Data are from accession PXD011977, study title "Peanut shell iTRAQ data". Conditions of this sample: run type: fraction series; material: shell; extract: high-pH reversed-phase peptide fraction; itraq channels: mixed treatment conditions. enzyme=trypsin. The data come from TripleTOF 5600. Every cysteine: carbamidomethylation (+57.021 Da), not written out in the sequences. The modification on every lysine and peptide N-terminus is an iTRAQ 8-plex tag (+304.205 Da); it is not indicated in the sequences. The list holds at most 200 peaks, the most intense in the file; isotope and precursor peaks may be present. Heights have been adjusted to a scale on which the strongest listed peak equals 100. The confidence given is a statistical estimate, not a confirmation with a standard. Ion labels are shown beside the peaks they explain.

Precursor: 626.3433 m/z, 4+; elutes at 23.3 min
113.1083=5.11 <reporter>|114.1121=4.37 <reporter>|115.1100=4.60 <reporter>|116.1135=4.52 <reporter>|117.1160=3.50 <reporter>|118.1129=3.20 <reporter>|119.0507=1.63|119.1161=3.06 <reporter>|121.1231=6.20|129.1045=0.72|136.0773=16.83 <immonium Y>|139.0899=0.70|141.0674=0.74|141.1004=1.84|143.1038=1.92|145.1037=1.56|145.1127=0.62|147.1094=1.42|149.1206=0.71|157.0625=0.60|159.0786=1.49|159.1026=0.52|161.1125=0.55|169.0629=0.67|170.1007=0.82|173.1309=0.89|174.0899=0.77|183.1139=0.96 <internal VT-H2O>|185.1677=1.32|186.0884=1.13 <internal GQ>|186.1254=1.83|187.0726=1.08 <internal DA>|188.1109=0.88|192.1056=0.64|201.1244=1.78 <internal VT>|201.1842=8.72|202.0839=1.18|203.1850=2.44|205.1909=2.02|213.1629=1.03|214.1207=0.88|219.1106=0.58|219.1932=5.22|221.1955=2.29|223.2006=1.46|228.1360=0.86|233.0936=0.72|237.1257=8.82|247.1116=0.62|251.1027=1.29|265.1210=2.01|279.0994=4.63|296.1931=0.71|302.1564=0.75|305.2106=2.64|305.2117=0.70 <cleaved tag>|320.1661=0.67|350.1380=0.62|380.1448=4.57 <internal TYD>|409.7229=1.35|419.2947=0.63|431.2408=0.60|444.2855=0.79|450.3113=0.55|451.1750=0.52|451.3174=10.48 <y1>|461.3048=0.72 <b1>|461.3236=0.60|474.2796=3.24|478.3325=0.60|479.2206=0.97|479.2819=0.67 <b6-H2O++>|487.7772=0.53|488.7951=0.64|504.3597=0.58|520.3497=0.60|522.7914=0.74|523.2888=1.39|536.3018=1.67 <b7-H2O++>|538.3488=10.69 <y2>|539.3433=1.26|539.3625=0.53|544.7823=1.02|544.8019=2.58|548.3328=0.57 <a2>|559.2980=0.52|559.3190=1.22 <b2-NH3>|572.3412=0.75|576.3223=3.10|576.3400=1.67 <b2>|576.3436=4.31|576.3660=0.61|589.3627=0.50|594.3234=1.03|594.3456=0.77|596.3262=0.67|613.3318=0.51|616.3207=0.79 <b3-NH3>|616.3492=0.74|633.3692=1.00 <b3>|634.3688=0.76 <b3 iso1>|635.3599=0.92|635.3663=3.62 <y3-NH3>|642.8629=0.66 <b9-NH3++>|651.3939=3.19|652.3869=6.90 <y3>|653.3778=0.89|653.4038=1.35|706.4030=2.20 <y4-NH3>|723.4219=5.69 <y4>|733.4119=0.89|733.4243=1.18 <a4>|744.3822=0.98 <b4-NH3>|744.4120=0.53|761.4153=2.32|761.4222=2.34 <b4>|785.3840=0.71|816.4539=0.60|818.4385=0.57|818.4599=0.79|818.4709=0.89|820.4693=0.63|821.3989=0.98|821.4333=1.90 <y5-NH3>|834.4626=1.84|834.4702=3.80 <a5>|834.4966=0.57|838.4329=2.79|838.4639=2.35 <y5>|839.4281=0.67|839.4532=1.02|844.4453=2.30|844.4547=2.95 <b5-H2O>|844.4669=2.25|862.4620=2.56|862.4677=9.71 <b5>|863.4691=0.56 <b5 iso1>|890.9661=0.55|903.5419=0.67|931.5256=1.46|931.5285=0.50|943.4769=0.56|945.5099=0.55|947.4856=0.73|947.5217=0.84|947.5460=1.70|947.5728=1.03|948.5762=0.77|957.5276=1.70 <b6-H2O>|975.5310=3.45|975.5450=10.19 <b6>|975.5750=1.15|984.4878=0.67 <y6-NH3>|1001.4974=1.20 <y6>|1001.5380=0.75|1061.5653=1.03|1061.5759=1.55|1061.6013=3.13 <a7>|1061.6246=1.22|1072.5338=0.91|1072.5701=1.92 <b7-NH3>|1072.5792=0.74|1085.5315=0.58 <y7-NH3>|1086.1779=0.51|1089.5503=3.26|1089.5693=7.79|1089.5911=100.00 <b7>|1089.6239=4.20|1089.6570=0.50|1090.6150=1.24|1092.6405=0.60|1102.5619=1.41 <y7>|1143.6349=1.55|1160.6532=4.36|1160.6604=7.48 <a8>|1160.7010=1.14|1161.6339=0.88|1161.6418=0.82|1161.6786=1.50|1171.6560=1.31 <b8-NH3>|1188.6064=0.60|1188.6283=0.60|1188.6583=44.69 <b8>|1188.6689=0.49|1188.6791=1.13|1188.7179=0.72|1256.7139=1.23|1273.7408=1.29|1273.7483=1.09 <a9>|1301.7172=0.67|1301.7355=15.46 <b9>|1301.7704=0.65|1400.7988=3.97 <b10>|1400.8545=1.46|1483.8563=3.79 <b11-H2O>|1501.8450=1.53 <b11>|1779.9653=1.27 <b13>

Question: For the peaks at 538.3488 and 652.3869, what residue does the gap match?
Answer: That is a gap of 114.0381, so it matches asparagine (N) (residue mass 114.0429).

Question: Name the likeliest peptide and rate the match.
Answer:
  RDGQTLNVLVTYDANSK 0.99

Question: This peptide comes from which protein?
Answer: Legume lectin domain-containing protein (Ahy_A09g041438, A0A445BCR7), residues 194 to 210; it is shared, with other genes numbering 1.

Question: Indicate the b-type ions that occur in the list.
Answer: b1, b2, b3, b4, b5, b6, b7, b8, b9, b10, b11 and b13.

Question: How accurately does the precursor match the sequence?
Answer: Compared with the calculated m/z (626.3498), the error amounts to -10.3 ppm.